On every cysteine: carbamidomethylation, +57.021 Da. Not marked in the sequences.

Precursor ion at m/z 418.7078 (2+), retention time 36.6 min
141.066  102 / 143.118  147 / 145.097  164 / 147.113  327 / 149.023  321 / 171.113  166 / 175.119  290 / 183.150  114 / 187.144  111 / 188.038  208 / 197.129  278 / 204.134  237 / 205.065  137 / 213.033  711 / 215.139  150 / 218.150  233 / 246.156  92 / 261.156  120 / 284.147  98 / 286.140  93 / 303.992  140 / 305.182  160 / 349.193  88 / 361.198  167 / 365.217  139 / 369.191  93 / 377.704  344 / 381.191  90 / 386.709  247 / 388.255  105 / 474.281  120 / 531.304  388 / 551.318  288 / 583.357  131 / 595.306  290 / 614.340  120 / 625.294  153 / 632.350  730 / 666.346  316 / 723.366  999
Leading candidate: GM(ox)TGIWR - 99%
Mods: oxidation on M2 | Theoretical neutral mass: 835.4011 Da | Mass error: -0.0 ppm | Intensity explained: 26% | Bonds covered: 5 of 6 | Taxon: Bos taurus | Measured neutral mass: 835.401 Da | Stretches of unproven order: G1-M2
Assignments: 632.35 -> y5, 531.30 -> y4, 175.12 -> y1, 386.71 -> prec-CH4SO 2+, 361.20 -> y2, 205.07 -> b2, 614.34 -> y5-H2O, 474.28 -> y3, 141.07 -> b2-CH4SO, 381.19 -> y6-H2O 2+

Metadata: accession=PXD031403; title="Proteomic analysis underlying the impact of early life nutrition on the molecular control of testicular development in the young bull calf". The sample was taken from Bos taurus. Sample details: material: testes parenchyma. Proteolytic enzyme: trypsin. Recorded with HCD fragmentation (instrument: Q Exactive).